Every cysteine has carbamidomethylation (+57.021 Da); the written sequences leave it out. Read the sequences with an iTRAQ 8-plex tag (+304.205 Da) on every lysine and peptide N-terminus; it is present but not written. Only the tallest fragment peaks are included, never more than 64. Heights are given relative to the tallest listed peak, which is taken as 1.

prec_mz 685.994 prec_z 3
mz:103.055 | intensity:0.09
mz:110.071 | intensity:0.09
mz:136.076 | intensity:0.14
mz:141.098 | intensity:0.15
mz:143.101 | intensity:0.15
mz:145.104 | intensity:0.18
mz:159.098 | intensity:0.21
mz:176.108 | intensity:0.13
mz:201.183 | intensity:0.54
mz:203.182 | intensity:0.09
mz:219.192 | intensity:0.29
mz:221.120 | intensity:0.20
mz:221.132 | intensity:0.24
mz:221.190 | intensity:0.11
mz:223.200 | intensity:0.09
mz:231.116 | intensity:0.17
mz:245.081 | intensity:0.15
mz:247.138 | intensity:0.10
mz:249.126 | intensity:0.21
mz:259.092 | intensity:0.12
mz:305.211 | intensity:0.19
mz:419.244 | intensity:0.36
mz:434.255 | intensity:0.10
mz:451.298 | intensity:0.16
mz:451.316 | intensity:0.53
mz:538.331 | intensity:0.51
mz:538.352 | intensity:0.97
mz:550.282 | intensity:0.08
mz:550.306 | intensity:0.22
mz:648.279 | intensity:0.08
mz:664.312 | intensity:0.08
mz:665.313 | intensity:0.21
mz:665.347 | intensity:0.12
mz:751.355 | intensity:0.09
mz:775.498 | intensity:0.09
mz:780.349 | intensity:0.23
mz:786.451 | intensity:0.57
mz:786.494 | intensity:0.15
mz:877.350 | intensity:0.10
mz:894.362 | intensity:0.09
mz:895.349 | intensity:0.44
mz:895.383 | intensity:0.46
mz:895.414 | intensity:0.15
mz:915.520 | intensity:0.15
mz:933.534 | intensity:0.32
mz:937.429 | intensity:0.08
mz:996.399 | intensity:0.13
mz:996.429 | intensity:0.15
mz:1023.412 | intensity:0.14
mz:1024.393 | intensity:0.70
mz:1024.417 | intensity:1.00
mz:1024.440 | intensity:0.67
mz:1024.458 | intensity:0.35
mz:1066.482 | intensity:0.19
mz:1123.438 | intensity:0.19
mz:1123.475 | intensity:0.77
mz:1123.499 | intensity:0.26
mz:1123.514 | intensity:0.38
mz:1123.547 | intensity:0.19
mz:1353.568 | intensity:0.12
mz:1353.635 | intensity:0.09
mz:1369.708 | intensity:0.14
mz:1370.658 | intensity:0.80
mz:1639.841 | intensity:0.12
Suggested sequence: NMDDDEVFTFSK
Confidence in the match: 99%
Other candidates: none
PTMs: only the fixed ones; Theoretical neutral mass: 2055.0080 Da; Protein: pyridoxal 5'-phosphate synthase (glutamine hydrolyzing) (Ahy_A10g051260, A0A444WX78); Organism: Arachis hypogaea; Residues whose order the peaks leave open: N1-M2, T9-F10
Marked peaks:
1024.417,b6
538.352,y2
786.451,y4
451.316,y1
895.383,b5
933.534,y5
1123.499,b7
780.349,b4
550.306,b2
665.313,b3
305.211,cleaved tag
996.429,a6
915.520,y5-H2O
1353.568,b9-H2O
877.350,b5-H2O

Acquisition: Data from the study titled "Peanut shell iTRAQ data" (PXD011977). The origin of the sample is Arachis hypogaea. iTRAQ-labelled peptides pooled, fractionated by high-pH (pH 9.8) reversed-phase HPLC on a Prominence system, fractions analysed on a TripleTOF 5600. Proteolysis: trypsin. The measurements were made on TripleTOF 5600.